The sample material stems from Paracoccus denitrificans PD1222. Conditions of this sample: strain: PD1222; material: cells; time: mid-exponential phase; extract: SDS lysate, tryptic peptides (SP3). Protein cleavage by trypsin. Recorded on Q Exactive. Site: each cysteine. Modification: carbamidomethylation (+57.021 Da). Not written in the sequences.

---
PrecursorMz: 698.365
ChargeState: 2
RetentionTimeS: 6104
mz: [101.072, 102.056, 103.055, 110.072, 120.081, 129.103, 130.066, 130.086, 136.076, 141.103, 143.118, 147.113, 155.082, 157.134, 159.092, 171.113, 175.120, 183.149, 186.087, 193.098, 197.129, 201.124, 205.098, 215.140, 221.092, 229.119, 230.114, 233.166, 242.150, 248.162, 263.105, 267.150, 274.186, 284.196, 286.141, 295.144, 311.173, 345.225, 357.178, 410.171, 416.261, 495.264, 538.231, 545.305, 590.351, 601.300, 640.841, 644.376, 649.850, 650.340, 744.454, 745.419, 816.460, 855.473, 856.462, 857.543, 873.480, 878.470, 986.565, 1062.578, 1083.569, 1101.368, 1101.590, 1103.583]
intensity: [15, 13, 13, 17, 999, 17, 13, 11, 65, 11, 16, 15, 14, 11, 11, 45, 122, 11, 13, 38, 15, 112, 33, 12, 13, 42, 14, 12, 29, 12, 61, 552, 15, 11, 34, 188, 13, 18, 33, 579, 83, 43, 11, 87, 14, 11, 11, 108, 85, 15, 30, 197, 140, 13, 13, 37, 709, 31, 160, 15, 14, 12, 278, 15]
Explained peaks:
y1 +R	175.120
y2 +V	274.186
y3 +A	345.225
y4 +A	416.261
y5 +E	545.305
y6 +V	644.376
y7 +T	745.419
y8 +A	816.460
y9 +G	873.480
y10 +I	986.565
y11 +D	1101.590
b2 +FF	295.144
b3 +D	410.171
y9-H2O	855.473
y11-H2O	1083.569
a2	267.150
internal IG-CO	143.118
internal IG	171.113
internal TV	201.124
internal DI	229.119
internal GAT	230.114
internal IGA	242.150
internal FD	263.105
internal DIG	286.141
internal DIGA	357.178
immonium E	102.056
immonium F	120.081
ID: FFDIGATVEAAVR, probability 99%
Modified residues: none
Calculated mass: 1394.7194 Da
Explained intensity: 86%
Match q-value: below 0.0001
Neutral mass: 1394.715 Da